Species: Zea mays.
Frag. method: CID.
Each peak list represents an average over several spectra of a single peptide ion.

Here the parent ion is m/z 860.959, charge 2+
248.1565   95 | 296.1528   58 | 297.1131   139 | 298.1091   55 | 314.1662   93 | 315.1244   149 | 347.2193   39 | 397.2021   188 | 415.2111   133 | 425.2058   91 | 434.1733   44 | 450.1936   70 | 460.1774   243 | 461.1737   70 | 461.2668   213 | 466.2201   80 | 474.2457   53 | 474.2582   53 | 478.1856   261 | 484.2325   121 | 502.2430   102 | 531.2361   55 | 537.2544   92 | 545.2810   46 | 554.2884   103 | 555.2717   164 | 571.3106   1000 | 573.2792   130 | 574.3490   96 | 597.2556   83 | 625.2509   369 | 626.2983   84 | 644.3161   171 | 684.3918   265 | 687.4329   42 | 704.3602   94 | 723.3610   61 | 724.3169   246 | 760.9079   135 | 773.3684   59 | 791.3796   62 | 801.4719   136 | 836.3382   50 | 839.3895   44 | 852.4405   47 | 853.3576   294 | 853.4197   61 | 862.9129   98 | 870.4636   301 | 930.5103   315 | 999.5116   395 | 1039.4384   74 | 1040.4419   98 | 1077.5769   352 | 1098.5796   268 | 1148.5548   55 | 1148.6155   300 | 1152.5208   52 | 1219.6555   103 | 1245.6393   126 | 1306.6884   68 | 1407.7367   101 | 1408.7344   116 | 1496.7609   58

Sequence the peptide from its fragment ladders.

For precursor m/z 860.959 and charge 2+: neutral mass 1719.903 Da.

y ions in order from the C-terminus, measured from water plus a proton (19.018):
y2 248.1565: +229.1387 = maybe K + T; order not shown
y3 347.2193: +99.0628 = V
y4 461.2668: +114.0475 = N
y5 574.3490: +113.0822 = L/I
y6 687.4329: +113.0839 = L/I
y7 801.4719: +114.0390 = N
y8 930.5103: +129.0384 = E
y9 1077.5769: +147.0666 = F
y10 1148.6155: +71.0386 = A
y11 1219.6555: +71.0400 = A
y12 1306.6884: +87.0329 = S
y13 1407.7367: +101.0483 = T
From: last y ion; to: whole peptide (MH+); difference: 313.17 = a gap (residues unknown)

Reading from the N-terminal end, the b series starts at a proton (1.007):
b? 314.1662: +313.1589 = a gap (residues unknown)
b? 415.2111: +101.0449 = T
b? 502.2430: +87.0319 = S
b? 573.2792: +71.0362 = A
b? 644.3161: +71.0369 = A
b? 791.3796: +147.0635 = F

Together the steps give <313.1589>TSAAFENLLNV<229.1387>, with each open stretch written as its mass. Read L as L or I.

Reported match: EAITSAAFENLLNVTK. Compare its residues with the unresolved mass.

Gap 313.1589 -> EAI (313.164)
Gap 229.1387 -> TK (229.143)
The peptide's calculated mass is 1719.904 Da.

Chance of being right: 99%
Annotated peaks: 248.1565 is y2 | 296.1528 is b3-H2O | 314.1662 is b3 | 347.2193 is y3 | 397.2021 is b4-H2O | 415.2111 is b4 | 461.2668 is y4 | 474.2457 is a5 | 484.2325 is b5-H2O | 502.2430 is b5 | 545.2810 is a6 | 555.2717 is b6-H2O | 573.2792 is b6 | 574.3490 is y5 | 626.2983 is b7-H2O | 644.3161 is b7 | 687.4329 is y6 | 704.3602 is y13++ | 760.9079 is y14++ | 773.3684 is b8-H2O | 791.3796 is b8 | 801.4719 is y7 | 852.4405 is precursor-NH3++ | 930.5103 is y8 | 1077.5769 is y9 | 1148.6155 is y10 | 1219.6555 is y11 | 1306.6884 is y12 | 1407.7367 is y13 | 1408.7344 is y13 iso1